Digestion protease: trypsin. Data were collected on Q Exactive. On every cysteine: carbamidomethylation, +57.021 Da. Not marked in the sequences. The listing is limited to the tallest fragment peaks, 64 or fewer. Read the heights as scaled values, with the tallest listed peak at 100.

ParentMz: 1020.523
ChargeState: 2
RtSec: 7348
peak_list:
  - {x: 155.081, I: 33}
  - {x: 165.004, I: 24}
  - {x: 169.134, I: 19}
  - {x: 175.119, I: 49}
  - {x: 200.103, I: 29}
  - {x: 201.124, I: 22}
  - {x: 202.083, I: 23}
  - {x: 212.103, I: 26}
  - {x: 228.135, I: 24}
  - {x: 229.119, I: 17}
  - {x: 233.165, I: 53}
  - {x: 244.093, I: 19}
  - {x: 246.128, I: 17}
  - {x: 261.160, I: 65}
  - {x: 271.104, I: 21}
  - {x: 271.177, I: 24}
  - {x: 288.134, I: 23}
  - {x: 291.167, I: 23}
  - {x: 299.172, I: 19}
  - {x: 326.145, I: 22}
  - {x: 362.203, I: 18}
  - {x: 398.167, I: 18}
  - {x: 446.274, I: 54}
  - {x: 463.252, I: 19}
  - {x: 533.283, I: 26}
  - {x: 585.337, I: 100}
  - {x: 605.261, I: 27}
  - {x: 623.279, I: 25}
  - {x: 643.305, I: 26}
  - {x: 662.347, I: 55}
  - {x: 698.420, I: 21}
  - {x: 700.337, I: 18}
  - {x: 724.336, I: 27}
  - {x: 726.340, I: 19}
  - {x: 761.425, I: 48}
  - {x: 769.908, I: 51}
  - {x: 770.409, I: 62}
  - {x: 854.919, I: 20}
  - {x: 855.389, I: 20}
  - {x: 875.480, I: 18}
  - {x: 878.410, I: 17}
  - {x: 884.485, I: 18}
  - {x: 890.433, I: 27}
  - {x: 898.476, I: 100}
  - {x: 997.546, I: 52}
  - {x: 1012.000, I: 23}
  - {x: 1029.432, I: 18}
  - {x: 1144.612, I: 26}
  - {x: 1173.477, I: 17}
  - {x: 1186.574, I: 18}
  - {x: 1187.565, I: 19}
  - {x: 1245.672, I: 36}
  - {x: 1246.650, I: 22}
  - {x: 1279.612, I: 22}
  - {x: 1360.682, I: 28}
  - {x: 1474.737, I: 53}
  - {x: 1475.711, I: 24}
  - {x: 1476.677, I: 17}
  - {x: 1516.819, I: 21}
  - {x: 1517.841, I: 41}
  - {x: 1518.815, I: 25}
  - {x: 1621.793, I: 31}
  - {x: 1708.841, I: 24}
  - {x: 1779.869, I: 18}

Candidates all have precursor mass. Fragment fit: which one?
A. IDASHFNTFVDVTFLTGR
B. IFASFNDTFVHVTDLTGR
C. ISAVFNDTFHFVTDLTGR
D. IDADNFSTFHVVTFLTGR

Answer B: IFASFNDTFVHVTDLTGR. Ion types: b and y; matched: 4 for A, 17 for B, 6 for C and 4 for D.

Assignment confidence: 99%
Peak labels: y8 at 898.476; b2 at 261.160; y6 at 662.347; y4 at 446.274; a2 at 233.165; y13 at 1474.737; y9 at 997.546; y1 at 175.119; y7 at 761.425; y11 at 1245.672; y14 at 1621.793; y12 at 1360.682; y16²⁺ at 890.433; y10 at 1144.612; y15 at 1708.841; precursor-NH3²⁺ at 1012.000; b11 at 1279.612; internal VT at 201.124; y15²⁺ at 854.919; y16 at 1779.869; internal DL at 229.119; b8-H2O at 878.410